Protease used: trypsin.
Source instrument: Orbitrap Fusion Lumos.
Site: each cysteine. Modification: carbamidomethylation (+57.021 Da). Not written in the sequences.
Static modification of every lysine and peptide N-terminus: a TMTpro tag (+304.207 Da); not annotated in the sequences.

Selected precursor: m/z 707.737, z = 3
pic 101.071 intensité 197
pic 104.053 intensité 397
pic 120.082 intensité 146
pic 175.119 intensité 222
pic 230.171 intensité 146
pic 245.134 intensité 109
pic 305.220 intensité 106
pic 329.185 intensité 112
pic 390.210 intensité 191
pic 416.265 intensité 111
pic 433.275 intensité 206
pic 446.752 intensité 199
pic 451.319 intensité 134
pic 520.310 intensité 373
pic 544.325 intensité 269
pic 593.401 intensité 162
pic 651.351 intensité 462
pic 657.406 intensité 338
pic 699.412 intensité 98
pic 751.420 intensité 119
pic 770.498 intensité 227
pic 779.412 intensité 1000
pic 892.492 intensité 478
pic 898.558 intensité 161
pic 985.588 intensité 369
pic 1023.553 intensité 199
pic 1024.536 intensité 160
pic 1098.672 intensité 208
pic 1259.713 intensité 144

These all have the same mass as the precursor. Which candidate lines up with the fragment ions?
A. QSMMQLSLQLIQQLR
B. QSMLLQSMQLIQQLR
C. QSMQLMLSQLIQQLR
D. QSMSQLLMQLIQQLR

C
Matching the b and y ions to the spectrum gives 10 for A, 9 for B, 13 for C and 9 for D.

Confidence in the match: secure, 99%
Ions assigned: 175.119 is y1; 416.265 is y3; 544.325 is y4; 657.406 is y5; 770.498 is y6; 898.558 is y7; 985.588 is y8; 1098.672 is y9; 433.275 is b1; 520.310 is b2; 651.351 is b3; 779.412 is b4; 892.492 is b5; 751.420 is a4; 245.134 is internal LM; 329.185 is internal LSQ; 101.071 is imm Q; 104.053 is imm M